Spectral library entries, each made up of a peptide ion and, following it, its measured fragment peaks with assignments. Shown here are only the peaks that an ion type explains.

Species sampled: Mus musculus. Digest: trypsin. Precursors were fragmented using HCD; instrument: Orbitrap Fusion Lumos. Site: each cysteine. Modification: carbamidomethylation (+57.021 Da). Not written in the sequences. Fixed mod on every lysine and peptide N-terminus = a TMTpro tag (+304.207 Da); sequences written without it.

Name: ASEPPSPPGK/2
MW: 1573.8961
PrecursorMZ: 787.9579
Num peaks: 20
282.145 42 int. PPS
305.215 113 intact tag
348.256 53 a1
376.252 204 b1
451.321 156 y1
463.283 145 b2
492.297 248 y7^2+
508.342 86 y2
564.332 208 a3
574.316 72 b3-H2O
592.327 665 b3
605.396 262 y3
689.380 149 b4
702.447 999 y4
845.469 90 a6
855.454 48 b6-H2O
873.462 154 b6
886.531 114 y6
965.575 37 y7-H2O
983.586 706 y7
Conf.: 0.99

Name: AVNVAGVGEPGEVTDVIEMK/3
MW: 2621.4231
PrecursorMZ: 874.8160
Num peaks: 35
155.081 263 int. PG
187.071 184 int. GE
284.124 957 int. GEP
305.214 274 intact tag
316.150 172 int. VTD
348.256 97 a1
376.251 361 b1
383.193 359 int. VGEP
451.320 999 y1
475.321 380 b2
484.241 84 int. PGEVT
582.362 745 y2
589.363 943 b3
599.268 496 int. PGEVTD
660.438 151 a4
688.432 727 b4
693.396 97 y3-H2O
711.404 726 y3
759.469 548 b5
816.491 970 b6
824.488 617 y4
887.565 116 a7
915.560 511 b7
923.560 116 y5
924.558 131 y5 M+1
972.579 219 b8
1038.586 116 y6
1039.593 145 y6 M+1
1073.629 91 a9
1074.631 119 a9 M+1
1101.623 809 b9
1102.626 821 b9 M+1
1139.630 196 y7
1238.692 69 y8
1239.695 92 y8 M+1
Conf.: 0.99